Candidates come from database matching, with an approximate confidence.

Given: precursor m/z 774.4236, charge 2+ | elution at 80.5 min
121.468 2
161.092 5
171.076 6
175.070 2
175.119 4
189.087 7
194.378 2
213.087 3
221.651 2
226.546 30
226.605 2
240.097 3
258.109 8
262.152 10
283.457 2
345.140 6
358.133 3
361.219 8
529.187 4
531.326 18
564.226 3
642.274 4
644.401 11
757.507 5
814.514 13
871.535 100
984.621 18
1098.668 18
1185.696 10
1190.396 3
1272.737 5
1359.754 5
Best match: STSSSNIGGLIGLVSR
Estimated confidence: secure, 99%
PTMs: none
Precursor error: +0.8 ppm
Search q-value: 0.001
From protein: GLUG domain-containing protein (NA23_10010, A0AAI8GDW1)
Location: 628-643
Taxon: Fervidobacterium islandicum
Observed mass: 1546.833 Da
Order not fixed by the main ion series: S1-T2, G9-I11, G12-L13
Fragment annotation:
* 161.092 = a2
* 171.076 = b2-H2O
* 175.070 = internal SS
* 175.119 = y1
* 189.087 = b2
* 258.109 = b3-H2O
* 262.152 = y2
* 345.140 = b4-H2O
* 361.219 = y3
* 531.326 = y5
* 564.226 = b6
* 814.514 = y8
* 871.535 = y9
* 984.621 = y10
* 1098.668 = y11
* 1185.696 = y12
* 1272.737 = y13
* 1359.754 = y14

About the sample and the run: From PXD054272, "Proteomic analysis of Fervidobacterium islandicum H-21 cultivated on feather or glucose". The sample under study is from Fervidobacterium islandicum. The study asks which enzymes the thermophilic anaerobe Fervidobacterium islandicum H-21 uses to degrade feather keratin. Cells were grown with chicken feather or glucose as sole carbon source, and the cellular proteome and exoproteome were compared by label-free shotgun proteomics. Bead-beating protein extraction, short SDS-PAGE migration, single-band excision, cysteine alkylation, trypsin digestion; data-dependent LC-MS/MS on an Orbitrap Exploris 480; spectral-count quantification. Experimental condition: strain: H-21; genome: CP126499. Proteins were cut into peptides with trypsin. For these measurements the instrument was Orbitrap Exploris 480.